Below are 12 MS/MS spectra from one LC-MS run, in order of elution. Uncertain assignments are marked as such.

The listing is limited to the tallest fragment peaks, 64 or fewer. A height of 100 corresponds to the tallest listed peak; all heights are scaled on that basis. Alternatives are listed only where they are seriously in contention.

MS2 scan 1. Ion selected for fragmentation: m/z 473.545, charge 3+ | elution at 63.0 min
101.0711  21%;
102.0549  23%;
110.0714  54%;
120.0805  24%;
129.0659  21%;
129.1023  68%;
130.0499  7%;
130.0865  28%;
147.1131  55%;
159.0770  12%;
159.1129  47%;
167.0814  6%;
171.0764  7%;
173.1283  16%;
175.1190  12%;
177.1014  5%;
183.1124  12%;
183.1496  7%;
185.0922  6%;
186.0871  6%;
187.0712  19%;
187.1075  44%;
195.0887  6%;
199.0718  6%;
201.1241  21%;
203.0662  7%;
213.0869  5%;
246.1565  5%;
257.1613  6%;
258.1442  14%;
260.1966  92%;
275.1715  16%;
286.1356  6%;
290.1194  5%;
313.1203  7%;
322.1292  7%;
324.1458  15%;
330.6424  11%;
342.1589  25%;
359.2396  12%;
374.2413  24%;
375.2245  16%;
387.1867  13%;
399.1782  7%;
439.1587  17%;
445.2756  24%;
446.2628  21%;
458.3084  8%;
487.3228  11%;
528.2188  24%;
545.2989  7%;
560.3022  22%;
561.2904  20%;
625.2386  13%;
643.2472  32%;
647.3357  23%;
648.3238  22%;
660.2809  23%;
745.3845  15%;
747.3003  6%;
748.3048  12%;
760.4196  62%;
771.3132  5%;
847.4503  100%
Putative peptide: GFHGEDQSDAN(+0.98)LK
Confidence: very strong, 98%
Backbone bonds with an ion: 10 of 12; Taxon: Caenorhabditis elegans
Peak assignments: 260.1966 y2; 129.1023 y1-H2O; 147.1131 y1; 110.0714 immonium H; 643.2472 b6; 130.0865 y1-NH3; 342.1589 b3; 528.2188 b5; 120.0805 immonium F; 102.0549 immonium E; 648.3238 y6; 101.0711 immonium Q; 446.2628 y4; 561.2904 y5; 439.1587 int(HGED); 375.2245 y3; 324.1458 b3-H2O; 625.2386 b6-H2O; 399.1782 b4; 313.1203 b6-H2O^2+; 322.1292 b6^2+; 177.1014 a2; 771.3132 b7

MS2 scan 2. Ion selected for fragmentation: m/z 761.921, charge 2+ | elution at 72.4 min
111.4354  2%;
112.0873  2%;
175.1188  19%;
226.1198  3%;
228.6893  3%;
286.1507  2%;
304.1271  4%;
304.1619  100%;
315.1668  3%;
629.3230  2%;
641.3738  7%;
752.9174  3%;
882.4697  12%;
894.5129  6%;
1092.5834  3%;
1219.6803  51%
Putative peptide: ATAAVARPGVPLDER
Confidence: strong, 90%
Backbone bonds with an ion: 5 of 14; Taxon: Caenorhabditis elegans
Peak assignments: 304.1619 y2; 1219.6803 b13; 175.1188 y1; 882.4697 y8; 641.3738 b7; 894.5129 b10; 1092.5834 y10-NH3; 315.1668 b4; 752.9174 parent-H2O^2+; 226.1198 b3-H2O; 629.3230 y5; 286.1507 y2-H2O; 112.0873 immonium R-NH3

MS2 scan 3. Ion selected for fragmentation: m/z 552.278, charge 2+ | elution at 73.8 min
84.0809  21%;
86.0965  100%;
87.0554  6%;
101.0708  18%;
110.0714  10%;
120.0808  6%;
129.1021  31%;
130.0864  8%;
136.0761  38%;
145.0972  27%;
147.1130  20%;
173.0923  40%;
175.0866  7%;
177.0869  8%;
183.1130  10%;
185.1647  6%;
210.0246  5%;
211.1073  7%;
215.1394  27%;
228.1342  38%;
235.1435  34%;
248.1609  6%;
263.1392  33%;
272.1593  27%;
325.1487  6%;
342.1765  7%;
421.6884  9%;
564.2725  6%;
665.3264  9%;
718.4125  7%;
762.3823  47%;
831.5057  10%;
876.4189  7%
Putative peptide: LNNPTGGW(+15.99)TK
Confidence: moderate, 70%
Peak assignments: 86.0965 immonium L/I; 762.3823 y7; 228.1342 b2; 129.1021 y1-H2O; 84.0809 immonium K-NH3; 147.1130 y1; 665.3264 y6; 130.0864 y1-NH3; 342.1765 b3; 211.1073 b2-NH3; 876.4189 y8; 564.2725 y5; 325.1487 b3-NH3; 87.0554 immonium N; 248.1609 y2

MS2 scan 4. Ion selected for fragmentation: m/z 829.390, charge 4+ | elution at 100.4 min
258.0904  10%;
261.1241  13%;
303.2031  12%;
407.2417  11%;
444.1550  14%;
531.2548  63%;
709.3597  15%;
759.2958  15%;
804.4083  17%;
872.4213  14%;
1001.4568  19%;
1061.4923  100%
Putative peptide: HGLVTGGSYETQFGC(+57.02)KPYSIAPC(+57.02)GETVN(+0.98)GVK
Confidence: weak, 60%
Peak assignments: 1061.4923 y10; 531.2548 y10^2+; 1001.4568 b10; 804.4083 y8; 709.3597 b8; 444.1550 int(PC(+57.02)GE); 872.4213 b9; 261.1241 int(PY); 303.2031 y3; 407.2417 b4; 258.0904 int(PC(+57.02))

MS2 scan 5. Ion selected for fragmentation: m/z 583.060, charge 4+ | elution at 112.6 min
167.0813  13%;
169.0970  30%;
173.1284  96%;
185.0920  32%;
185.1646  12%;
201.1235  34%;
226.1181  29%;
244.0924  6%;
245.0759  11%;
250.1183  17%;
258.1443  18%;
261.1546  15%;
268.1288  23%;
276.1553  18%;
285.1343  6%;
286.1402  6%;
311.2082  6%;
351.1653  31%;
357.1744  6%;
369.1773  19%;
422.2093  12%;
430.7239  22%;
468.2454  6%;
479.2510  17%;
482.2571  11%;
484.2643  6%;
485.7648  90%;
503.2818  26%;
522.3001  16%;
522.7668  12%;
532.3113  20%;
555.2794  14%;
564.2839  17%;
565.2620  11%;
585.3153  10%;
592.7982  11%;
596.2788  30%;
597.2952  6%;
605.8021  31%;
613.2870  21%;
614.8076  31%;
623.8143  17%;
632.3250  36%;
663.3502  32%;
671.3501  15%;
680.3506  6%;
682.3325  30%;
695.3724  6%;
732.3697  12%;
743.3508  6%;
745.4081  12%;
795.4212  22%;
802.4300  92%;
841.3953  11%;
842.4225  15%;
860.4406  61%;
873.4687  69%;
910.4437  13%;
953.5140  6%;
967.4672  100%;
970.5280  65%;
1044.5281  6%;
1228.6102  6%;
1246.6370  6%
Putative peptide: KAHFTFQPSTTLPAGLENLEK
Confidence: very strong, 99%
Backbone bonds with an ion: 13 of 20; Taxon: Caenorhabditis elegans
Peak assignments: 802.4300 y7; 485.7648 y9^2+; 873.4687 y8; 970.5280 y9; 860.4406 b7; 632.3250 y5; 185.0920 int(PS); 614.8076 b11-H2O^2+; 169.0970 int(PA); 226.1181 int(QP); 503.2818 y4; 268.1288 int(PST-H2O); 430.7239 b7^2+; 258.1443 y2-H2O; 276.1553 y2; 479.2510 b8^2+; 623.8143 b11^2+; 564.2839 b10-H2O^2+; 842.4225 b7-H2O; 671.3501 b12-H2O^2+; 167.0813 int(PS-H2O); 522.7668 b9^2+; 422.2093 b7-NH3^2+; 745.4081 y6; 585.3153 b5; 680.3506 b12^2+; 286.1402 int(PST); 1228.6102 b11-H2O; 244.0924 int(EN); 285.1343 int(HF); 484.2643 b4; 468.2454 int(PAGLE); 1044.5281 b9; 357.1744 int(LEN)

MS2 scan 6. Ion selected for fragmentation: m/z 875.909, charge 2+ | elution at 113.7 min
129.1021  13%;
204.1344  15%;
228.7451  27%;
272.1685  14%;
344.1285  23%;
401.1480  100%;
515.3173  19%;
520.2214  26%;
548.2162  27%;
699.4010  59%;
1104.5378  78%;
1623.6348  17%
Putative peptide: C(+39.99)SIGFVTSGC(+57.02)PSPTLGK
Confidence: weak, 40%
Peak assignments: 401.1480 b4; 1104.5378 y11; 699.4010 y7; 548.2162 b5; 520.2214 a5; 344.1285 b3; 515.3173 y5; 204.1344 y2; 129.1021 y1-H2O

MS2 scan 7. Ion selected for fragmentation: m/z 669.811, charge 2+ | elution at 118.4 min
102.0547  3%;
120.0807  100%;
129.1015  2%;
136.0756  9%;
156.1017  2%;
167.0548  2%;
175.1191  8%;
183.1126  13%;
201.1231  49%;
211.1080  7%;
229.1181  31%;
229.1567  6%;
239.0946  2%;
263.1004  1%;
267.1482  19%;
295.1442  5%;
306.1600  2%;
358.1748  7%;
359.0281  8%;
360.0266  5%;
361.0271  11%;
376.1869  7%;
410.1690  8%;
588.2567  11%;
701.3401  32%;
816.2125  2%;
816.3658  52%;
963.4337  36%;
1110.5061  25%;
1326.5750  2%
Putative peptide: EVFFDLN(-17.03)GQMR
Confidence: weak, 50%
Competing matches: EVFFDLNGQ(-17.03)MR [very weak, 20%]
Peak assignments, assuming the first: 120.0807 immonium F; 816.3658 y7; 201.1231 a2; 963.4337 y8; 701.3401 y6; 229.1181 b2; 1110.5061 y9; 267.1482 int(FF-CO); 588.2567 y5; 410.1690 int(FFD); 175.1191 y1; 211.1080 b2-H2O; 376.1869 b3; 358.1748 b3-H2O; 295.1442 int(FF); 102.0547 a1; 306.1600 y2; 263.1004 int(FD)

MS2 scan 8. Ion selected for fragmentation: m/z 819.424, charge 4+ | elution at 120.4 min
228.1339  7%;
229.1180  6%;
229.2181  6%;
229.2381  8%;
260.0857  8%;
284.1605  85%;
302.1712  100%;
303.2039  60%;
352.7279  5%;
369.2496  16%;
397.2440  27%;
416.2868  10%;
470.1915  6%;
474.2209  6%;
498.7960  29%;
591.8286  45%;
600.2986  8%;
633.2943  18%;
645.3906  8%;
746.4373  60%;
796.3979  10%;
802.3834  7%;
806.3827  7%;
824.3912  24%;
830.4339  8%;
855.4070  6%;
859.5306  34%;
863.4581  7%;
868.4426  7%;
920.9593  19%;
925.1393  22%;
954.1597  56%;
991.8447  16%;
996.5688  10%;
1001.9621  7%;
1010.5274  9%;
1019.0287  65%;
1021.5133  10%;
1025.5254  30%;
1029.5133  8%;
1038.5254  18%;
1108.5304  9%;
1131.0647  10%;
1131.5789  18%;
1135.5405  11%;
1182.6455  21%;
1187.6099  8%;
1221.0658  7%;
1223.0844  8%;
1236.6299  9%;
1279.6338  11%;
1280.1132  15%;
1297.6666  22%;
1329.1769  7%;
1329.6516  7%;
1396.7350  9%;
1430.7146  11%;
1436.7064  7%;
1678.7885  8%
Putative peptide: TVTISGDLNLSHPVN(+0.98)SIEVDGEHITTQIVGK
Confidence: very strong, 98%
Backbone bonds with an ion: 18 of 30; Taxon: Caenorhabditis elegans
Peak assignments: 302.1712 b3; 284.1605 b3-H2O; 1019.0287 y19^2+; 303.2039 y3; 746.4373 y7; 954.1597 y27^3+; 591.8286 y11^2+; 859.5306 y8; 1025.5254 y29^3+; 498.7960 y9^2+; 397.2440 b4-H2O; 1297.6666 y12; 925.1393 y26^3+; 1182.6455 y11; 920.9593 y17^2+; 1038.5254 b20-NH3^2+; 991.8447 y28^3+; 1430.7146 y27^2+; 996.5688 y9; 1131.0647 y21^2+; 416.2868 y4; 1396.7350 y13; 1010.5274 y19-NH3^2+; 260.0857 int(SGD); 1187.6099 y22^2+; 645.3906 y6; 228.1339 int(LN); 863.4581 y16^2+; 229.1180 int(DL)

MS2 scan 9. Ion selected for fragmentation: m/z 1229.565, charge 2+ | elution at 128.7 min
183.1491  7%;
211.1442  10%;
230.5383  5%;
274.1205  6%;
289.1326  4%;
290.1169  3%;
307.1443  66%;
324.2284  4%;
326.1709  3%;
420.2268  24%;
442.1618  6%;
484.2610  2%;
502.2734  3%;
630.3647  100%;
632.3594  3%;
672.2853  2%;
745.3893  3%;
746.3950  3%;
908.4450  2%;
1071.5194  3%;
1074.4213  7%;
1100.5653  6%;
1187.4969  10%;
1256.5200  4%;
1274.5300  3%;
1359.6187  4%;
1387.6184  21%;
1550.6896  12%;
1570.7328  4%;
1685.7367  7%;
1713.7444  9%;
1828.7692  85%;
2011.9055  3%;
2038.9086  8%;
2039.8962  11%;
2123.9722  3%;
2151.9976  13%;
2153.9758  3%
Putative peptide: C(+39.99)DSGIREGSEISIYYDPLIC(+57.02)K
Confidence: moderate, 70%
Peak assignments: 630.3647 y5; 1828.7692 b16; 307.1443 y2; 420.2268 y3; 1387.6184 b13; 2151.9976 b19; 1550.6896 b14; 2039.8962 b18 iso1; 211.1442 int(PL); 1187.4969 b11; 1713.7444 b15; 2038.9086 b18; 1074.4213 b10; 183.1491 int(PL-CO); 274.1205 int(IC(+57.02)); 442.1618 int(YYD); 1100.5653 y19^2+; 289.1326 y2-H2O; 1256.5200 b12-H2O; 1359.6187 a13; 324.2284 int(PLI); 1071.5194 y8; 290.1169 y2-NH3; 745.3893 y6; 1274.5300 b12; 326.1709 int(DPL); 908.4450 y7; 672.2853 b6; 484.2610 int(PLIC(+57.02))

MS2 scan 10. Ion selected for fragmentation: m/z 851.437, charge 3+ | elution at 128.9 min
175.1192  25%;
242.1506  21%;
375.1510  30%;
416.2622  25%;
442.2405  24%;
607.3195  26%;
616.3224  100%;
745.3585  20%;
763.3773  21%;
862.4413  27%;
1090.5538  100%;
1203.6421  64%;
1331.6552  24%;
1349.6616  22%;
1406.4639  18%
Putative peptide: LQVEHPVSEAITGTDLVEW(+31.99)QLR
Confidence: weak, 40%
Peak assignments: 616.3224 y4-H2O; 1090.5538 b10; 1203.6421 b11; 375.1510 int(TGTD); 862.4413 y6; 607.3195 b5; 416.2622 y3; 175.1192 y1; 1331.6552 y11-H2O; 1349.6616 y11; 763.3773 y5; 242.1506 b2; 745.3585 y5-H2O

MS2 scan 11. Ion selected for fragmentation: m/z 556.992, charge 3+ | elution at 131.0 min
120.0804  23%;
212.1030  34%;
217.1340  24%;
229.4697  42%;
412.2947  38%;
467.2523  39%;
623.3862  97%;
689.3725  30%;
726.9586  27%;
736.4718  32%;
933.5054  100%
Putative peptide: (+57.02)-KLIPNIPFQC(+57.02)LLR
Confidence: very weak, 25%
Competing matches: K(+57.02)LIPNIPFQC(+57.02)LLR [very weak, 10%]
Peak assignments, assuming the first: 933.5054 y7; 623.3862 b5; 467.2523 y7^2+; 412.2947 b3; 212.1030 int(PN); 736.4718 b6; 689.3725 y5; 120.0804 immonium F

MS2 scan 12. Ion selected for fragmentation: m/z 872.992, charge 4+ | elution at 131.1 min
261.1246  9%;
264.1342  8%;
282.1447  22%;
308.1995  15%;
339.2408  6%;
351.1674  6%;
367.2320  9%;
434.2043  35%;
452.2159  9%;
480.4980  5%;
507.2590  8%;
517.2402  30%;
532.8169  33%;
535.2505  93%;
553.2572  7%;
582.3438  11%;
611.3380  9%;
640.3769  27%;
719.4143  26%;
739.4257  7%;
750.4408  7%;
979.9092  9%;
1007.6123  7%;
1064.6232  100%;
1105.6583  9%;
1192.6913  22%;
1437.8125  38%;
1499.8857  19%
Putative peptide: VN(-17.03)GPTTPLATDLKPAVVSPPIPYIPAGAKPPTGLR
Confidence: very weak, 35%
Peak assignments: 1064.6232 y11; 535.2505 b6-H2O; 1437.8125 y14; 434.2043 b5-H2O; 532.8169 y11^2+; 640.3769 y6; 719.4143 y14^2+; 282.1447 int(SPP); 308.1995 int(PPI); 582.3438 y17^3+; 261.1246 int(PY); 452.2159 b5; 367.2320 int(PAVV); 611.3380 int(PLATDL); 264.1342 int(SPP-H2O); 553.2572 b6; 351.1674 b4; 339.2408 int(LKP)

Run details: The sample was sourced from Caenorhabditis elegans. The sample: material: whole animals, neuronal proteins labelled by TurboID; genotype: pkc-1(nj3) loss of function; pan-neuronal TurboID; time: young adult; extract: streptavidin-enriched proteins, total peptides. Proteolysis: trypsin. Setup: Q Exactive HF, HCD.